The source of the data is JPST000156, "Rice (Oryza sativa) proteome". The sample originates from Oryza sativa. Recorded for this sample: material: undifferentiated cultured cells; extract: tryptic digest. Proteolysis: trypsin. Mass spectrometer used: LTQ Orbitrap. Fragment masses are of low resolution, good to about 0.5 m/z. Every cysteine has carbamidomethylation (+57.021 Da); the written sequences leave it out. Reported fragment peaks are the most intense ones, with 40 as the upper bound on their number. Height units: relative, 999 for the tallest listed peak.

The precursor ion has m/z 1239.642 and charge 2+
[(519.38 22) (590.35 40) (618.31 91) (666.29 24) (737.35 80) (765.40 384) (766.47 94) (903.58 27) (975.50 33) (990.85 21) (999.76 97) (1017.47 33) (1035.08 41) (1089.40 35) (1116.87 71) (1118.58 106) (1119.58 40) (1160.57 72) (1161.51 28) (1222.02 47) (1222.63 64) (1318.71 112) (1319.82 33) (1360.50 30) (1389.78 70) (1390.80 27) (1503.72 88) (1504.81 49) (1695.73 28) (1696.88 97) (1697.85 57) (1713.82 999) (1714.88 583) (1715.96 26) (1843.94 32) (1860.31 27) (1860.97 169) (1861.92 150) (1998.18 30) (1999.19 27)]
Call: FVYAHFPINASITNSNTAIEIR, secure, 99%
Modified residues: none | Chemical formula: C113H172N30O33 | Intensity explained: 91% | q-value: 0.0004 | Measured neutral mass: 2477.269 Da | Order not fixed by the main ion series: F1-Y3, P7-I8, S11-I12, S15-R22
Fragment annotation:
[(519.38 22) [unknown] (590.35 40) [a5] (618.31 91) [b5] (666.29 24) [unknown] (737.35 80) [a6] (765.40 384) [b6] (766.47 94) [b6 isotope] (903.58 27) [y8] (975.50 33) [b8] (990.85 21) [unknown] (999.76 97) [y18 2+] (1017.47 33) [y9] (1035.08 41) [y19 2+] (1089.40 35) [b9] (1116.87 71) [unknown] (1118.58 106) [y10] (1119.58 40) [y10 isotope] (1160.57 72) [b10] (1161.51 28) [b10 isotope] (1222.02 47) [unknown] (1222.63 64) [unknown] (1318.71 112) [y12] (1319.82 33) [y12 isotope] (1360.50 30) [unknown] (1389.78 70) [y13] (1390.80 27) [y13 isotope] (1503.72 88) [y14] (1504.81 49) [y14 isotope] (1695.73 28) [unknown] (1696.88 97) [y16-NH3] (1697.85 57) [y16-NH3 isotope] (1713.82 999) [y16] (1714.88 583) [y16 isotope] (1715.96 26) [unknown] (1843.94 32) [y17-NH3] (1860.31 27) [unknown] (1860.97 169) [y17] (1861.92 150) [y17 isotope] (1998.18 30) [y18] (1999.19 27) [y18 isotope]]